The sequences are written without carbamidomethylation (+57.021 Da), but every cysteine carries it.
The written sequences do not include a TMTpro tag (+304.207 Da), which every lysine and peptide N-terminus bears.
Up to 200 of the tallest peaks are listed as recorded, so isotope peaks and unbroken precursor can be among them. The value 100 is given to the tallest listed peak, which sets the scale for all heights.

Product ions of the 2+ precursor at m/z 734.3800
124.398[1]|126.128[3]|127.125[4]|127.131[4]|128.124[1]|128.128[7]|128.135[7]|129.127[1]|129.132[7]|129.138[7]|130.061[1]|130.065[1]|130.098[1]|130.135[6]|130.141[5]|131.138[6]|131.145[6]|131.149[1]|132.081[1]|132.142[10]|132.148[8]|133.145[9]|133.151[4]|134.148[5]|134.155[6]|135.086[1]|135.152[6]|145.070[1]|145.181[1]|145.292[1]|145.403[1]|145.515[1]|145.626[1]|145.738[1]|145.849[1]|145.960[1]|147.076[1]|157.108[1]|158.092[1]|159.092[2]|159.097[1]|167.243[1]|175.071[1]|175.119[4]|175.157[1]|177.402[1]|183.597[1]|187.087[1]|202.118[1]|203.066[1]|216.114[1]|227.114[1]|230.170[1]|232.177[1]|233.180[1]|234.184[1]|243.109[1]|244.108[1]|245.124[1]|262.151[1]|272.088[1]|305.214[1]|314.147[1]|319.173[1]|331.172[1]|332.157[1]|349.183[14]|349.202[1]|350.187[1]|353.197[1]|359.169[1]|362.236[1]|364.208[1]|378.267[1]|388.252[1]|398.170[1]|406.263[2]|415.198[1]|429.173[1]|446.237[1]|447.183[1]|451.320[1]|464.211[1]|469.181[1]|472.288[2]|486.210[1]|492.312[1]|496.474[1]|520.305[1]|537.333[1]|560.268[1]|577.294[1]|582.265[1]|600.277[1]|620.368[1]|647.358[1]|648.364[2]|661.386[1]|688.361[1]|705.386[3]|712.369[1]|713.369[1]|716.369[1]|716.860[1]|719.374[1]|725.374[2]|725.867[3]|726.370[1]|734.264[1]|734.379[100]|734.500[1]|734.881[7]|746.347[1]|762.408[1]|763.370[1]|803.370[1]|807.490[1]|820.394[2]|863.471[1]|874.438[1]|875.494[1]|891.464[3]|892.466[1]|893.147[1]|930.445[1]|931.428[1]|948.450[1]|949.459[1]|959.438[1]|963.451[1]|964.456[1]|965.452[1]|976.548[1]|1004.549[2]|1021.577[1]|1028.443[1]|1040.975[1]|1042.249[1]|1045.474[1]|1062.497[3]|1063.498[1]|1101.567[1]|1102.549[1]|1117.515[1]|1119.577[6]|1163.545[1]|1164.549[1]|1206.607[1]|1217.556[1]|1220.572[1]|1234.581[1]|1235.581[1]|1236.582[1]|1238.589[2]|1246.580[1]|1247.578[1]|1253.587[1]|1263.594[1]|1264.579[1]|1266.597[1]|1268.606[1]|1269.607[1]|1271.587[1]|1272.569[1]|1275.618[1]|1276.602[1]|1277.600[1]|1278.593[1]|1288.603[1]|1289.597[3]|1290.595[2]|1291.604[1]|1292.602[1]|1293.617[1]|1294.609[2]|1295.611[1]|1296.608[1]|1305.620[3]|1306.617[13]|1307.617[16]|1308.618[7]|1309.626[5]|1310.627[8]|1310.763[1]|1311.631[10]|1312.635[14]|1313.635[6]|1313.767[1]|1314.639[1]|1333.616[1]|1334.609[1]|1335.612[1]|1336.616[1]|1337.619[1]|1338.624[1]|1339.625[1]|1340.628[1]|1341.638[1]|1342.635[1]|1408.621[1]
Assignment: TNQGWLDSSR, 0.99
Modified residues: only the fixed ones; Monoisotopic mass: 1466.7438 Da; Precursor mass error: +1.1 ppm; Matched intensity: 68%; Cleavages seen: 9 of 9; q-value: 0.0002; Observed mass: 1466.745 Da
Ion assignments: tag reporter 126.128, tag reporter 127.125, tag reporter 127.131, tag reporter 128.124, tag reporter 128.128, tag reporter 128.135, tag reporter 129.127, tag reporter 129.132, tag reporter 129.138, tag reporter 130.135, tag reporter 130.141, tag reporter 131.138, tag reporter 131.145, tag reporter 131.149, tag reporter 132.142, tag reporter 132.148, tag reporter 133.145, tag reporter 133.151, tag reporter 134.148, tag reporter 134.155, tag reporter 135.152, y1-H2O+ 157.108, y1-NH3+ 158.092, immonium W 159.092, y1-NH3+ 13C 159.097, y1+ 175.119, y2-NH3+ 245.124, y2+ 262.151, whole tag 305.214, y3-H2O+ 331.172, y3-NH3+ 332.157, y3+ 349.183, y3+ 13C 350.187, a1+ 378.267, b1+ 406.263, internal WLD 415.198, y4-NH3+ 447.183, y4+ 464.211, internal NQGW 486.210, a2+ 492.312, b2+ 520.305, y5-NH3+ 560.268, y5+ 577.294, a3+ 620.368, b3+ 648.364, b4-NH3+ 688.361, b4+ 705.386, prec-H2O++ 725.374, prec-NH3++ 725.867, prec-NH3++ 13C 726.370, prec++ 734.379, prec++ 13C 734.881, y6-NH3+ 746.347, y6+ 763.370, y7-NH3+ 803.370, y7+ 820.394, a5+ 863.471, b5-NH3+ 874.438, b5+ 891.464, b5+ 13C 892.466, y8-H2O+ 930.445, y8-NH3+ 931.428, y8+ 948.450, y8+ 13C 949.459, a6+ 976.548, b6+ 1004.549, y9-NH3+ 1045.474, y9+ 1062.497, y9+ 13C 1063.498, b7-H2O+ 1101.567, b7-NH3+ 1102.549, b7+ 1119.577, b8+ 1206.607

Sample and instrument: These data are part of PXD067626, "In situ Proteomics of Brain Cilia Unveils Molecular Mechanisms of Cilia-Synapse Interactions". The sample comes from Mus musculus. Experimental condition: extract: streptavidin-enriched biotinylated proteins; fraction: fraction 6. Digest: trypsin. These are HCD spectra.